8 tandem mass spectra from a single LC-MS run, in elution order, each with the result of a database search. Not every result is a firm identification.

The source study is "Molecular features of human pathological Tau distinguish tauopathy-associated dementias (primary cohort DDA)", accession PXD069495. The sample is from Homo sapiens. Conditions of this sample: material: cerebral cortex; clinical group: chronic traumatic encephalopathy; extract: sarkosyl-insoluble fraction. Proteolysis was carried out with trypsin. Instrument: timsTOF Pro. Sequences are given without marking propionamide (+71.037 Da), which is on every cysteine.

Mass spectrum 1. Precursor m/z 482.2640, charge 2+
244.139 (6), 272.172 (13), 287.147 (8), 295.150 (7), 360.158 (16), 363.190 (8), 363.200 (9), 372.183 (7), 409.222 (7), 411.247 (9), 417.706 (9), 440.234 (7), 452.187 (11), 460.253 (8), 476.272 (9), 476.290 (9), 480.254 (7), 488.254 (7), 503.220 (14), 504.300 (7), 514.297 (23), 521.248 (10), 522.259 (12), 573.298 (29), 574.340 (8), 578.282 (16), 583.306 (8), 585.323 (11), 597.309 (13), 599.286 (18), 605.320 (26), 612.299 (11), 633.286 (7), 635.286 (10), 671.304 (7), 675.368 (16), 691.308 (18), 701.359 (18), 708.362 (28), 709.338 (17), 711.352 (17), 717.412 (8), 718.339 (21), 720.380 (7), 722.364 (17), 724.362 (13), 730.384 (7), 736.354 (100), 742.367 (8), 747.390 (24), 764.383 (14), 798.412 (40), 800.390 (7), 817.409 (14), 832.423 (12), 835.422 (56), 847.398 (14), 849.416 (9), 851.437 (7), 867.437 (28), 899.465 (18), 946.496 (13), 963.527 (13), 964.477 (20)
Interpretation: KVMELESK
Confidence: secure
Matched intensity: 29%
Protein match: Platelet-activating factor acetylhydrolase IB subunit beta (PAFAH1B1, P43034)
Protein positions: 64-71
Measured neutral mass: 962.513 Da
Stretches of unproven order: none
Annotation: VME internal 360.158; y3 363.190; y4 476.272; b4 488.254; MELE internal 503.220; y5 605.320; y6-H2O 718.339; b6 730.384; y6 736.354; b7-NH3 800.390; b7 817.409; y7 835.422

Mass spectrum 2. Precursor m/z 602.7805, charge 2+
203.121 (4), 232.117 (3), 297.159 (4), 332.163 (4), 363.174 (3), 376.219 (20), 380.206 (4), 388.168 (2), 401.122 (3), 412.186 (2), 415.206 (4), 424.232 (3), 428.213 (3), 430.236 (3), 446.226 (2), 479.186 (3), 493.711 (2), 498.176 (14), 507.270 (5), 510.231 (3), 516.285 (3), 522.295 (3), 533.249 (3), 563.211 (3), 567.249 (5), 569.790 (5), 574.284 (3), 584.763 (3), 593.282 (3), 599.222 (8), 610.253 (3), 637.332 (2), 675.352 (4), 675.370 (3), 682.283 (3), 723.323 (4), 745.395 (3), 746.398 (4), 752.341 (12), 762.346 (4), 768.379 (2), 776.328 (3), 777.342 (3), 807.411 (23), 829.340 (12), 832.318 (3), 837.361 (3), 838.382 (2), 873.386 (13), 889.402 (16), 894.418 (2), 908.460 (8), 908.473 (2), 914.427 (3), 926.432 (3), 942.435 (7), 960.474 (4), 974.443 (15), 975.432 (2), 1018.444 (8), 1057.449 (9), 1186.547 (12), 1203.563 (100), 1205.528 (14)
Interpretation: not identified
Measured neutral mass: 1203.546 Da

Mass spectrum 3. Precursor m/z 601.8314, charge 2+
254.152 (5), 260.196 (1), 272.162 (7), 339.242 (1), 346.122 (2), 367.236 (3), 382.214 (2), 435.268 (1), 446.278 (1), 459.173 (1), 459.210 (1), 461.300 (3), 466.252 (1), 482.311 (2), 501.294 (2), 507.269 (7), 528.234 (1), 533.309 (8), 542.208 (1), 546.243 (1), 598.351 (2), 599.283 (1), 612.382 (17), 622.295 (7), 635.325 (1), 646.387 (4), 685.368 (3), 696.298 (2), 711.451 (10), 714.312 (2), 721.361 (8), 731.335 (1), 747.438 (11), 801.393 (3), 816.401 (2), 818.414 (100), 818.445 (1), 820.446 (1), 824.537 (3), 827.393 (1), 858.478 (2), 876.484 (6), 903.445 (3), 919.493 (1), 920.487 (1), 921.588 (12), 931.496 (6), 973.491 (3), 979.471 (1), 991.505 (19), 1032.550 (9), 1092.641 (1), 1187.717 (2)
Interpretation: not identified
Measured neutral mass: 1201.648 Da

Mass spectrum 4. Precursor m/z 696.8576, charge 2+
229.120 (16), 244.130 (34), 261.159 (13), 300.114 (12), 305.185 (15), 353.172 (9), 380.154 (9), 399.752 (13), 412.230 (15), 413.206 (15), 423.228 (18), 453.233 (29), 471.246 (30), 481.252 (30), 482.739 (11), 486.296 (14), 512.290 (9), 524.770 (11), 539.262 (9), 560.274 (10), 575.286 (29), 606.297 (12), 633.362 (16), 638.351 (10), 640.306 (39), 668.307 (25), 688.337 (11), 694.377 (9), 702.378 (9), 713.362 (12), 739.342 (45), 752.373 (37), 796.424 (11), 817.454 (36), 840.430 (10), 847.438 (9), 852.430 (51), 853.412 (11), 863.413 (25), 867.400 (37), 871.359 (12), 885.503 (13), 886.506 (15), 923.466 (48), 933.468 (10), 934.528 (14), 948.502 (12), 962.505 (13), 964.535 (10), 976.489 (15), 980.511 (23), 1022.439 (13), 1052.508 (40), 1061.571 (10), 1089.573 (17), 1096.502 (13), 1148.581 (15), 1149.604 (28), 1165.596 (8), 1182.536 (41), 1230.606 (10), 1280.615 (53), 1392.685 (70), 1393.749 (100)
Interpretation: LPSDLDGMFIER
Confidence: favoured
Measured neutral mass: 1391.701 Da
Annotation: b4 413.206; y9-H2O(2+) 539.262; y11(2+) 640.306; parent-NH3(2+) 688.337; y6 752.373; y7 867.400; y10 1182.536; parent 1392.685

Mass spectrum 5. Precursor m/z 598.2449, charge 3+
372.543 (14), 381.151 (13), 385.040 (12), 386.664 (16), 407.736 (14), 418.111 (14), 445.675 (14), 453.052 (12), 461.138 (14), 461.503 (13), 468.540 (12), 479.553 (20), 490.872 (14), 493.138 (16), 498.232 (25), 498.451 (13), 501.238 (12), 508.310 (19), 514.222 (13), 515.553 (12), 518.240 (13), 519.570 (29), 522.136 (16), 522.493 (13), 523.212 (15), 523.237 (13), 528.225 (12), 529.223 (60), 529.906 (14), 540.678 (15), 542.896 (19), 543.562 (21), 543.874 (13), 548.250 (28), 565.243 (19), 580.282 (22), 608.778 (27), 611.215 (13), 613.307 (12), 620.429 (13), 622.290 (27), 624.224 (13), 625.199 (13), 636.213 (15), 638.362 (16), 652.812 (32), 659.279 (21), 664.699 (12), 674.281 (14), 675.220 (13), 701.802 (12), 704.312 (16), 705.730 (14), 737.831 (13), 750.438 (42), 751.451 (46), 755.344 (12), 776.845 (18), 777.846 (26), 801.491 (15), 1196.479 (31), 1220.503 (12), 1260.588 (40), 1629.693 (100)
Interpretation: unknown
Measured neutral mass: 1791.713 Da

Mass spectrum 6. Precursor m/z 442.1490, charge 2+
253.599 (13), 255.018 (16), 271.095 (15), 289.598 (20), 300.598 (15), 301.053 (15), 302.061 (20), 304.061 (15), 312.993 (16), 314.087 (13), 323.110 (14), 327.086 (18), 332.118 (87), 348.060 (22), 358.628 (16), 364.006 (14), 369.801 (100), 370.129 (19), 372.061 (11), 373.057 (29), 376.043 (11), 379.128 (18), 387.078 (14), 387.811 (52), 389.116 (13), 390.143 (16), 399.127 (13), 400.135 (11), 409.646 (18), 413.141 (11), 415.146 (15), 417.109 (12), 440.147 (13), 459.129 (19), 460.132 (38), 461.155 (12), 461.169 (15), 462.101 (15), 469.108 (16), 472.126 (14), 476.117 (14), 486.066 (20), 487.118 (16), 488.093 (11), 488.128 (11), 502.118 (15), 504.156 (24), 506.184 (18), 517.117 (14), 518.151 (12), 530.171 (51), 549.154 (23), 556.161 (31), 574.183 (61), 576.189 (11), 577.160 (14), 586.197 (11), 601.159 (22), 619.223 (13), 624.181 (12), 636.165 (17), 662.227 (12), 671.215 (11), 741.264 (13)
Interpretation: unidentified
Measured neutral mass: 882.283 Da

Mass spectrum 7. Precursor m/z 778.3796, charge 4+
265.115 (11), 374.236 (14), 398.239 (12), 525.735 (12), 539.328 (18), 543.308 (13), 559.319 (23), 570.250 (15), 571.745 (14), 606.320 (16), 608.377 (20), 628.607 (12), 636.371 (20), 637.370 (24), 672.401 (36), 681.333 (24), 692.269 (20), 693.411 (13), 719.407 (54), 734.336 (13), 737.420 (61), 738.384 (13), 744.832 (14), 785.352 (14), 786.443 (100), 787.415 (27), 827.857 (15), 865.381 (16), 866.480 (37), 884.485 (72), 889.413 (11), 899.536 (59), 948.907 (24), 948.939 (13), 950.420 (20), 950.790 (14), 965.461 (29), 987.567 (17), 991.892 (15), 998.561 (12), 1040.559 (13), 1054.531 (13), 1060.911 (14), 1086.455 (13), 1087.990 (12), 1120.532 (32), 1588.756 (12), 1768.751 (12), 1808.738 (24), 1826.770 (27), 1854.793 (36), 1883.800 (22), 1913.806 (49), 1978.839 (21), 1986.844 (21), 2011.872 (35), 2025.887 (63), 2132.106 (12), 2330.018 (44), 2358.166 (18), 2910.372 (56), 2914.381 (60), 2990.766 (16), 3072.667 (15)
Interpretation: no reliable match
Measured neutral mass: 3109.489 Da

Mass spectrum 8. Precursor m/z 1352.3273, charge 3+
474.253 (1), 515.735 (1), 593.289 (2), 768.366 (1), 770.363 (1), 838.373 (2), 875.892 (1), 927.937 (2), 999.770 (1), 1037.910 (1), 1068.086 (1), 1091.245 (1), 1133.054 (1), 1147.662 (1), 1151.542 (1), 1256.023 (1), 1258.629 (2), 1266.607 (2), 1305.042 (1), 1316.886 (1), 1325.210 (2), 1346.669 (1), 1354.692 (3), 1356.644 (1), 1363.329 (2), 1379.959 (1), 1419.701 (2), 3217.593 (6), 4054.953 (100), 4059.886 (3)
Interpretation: SGAYITCAPFNPAATESIATNIFPLLGDPTSENKTDEK
Confidence: uncertain
Measured neutral mass: 4053.960 Da
Annotation: b6 593.289; b8 838.373; parent-NH3(3+) 1346.669; y30 3217.593; parent 4054.953